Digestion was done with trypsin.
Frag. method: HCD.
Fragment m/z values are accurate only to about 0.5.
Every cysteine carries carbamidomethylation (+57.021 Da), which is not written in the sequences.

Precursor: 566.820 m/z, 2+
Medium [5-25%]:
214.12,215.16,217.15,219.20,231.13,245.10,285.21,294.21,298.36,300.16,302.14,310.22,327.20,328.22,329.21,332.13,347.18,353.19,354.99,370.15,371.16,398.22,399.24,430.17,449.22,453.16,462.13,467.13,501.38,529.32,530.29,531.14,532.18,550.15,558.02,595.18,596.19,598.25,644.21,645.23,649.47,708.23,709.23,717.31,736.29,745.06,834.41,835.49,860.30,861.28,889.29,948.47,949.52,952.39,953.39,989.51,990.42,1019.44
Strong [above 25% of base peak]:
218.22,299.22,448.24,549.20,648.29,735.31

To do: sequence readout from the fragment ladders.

The precursor m/z of 566.820 at charge 2+ translates to a neutral mass of 1131.625 Da.

y ladder from the C-terminus, baseline water + proton = 19.018:
y? 462.13: +443.11 = a gap that this step does not resolve
y? 549.20: +87.07 = S
y? 648.29: +99.09 = V
y? 735.31: +87.02 = S
y? 834.41: +99.10 = V
y? 948.47: +114.06 = N
y? 1019.44: +70.97 = A
Intact peptide (MH+) less the final y ion: 113.19 = L/I

b series, read from the N-terminus, starting from a proton (1.007):
b? 299.22: +298.21 = a gap that this step does not resolve
b? 398.22: +99.00 = V

Sequence with mass gaps: LANVSVS[443.11 Da]. Leu and Ile weigh the same, so both are written L.

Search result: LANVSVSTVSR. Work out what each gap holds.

The gap of 443.11 is TVSR, calculated 443.249.
Total: 1131.625 Da calculated, 1131.625 Da from the precursor.

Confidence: 0.99
Explained peaks: y4 462.13, y5 549.20, y6 648.29, y7 735.31, y8 834.41, y9 948.47, y10 1019.44, b3 299.22, b4 398.22, y2-17 245.10, y7-18 717.31, b5-18 467.13, a4 370.15, precursor-18^2 558.02, y5+i 550.15, y6+i 649.47, y7+i 736.29, y8+i 835.49, y9+i 949.52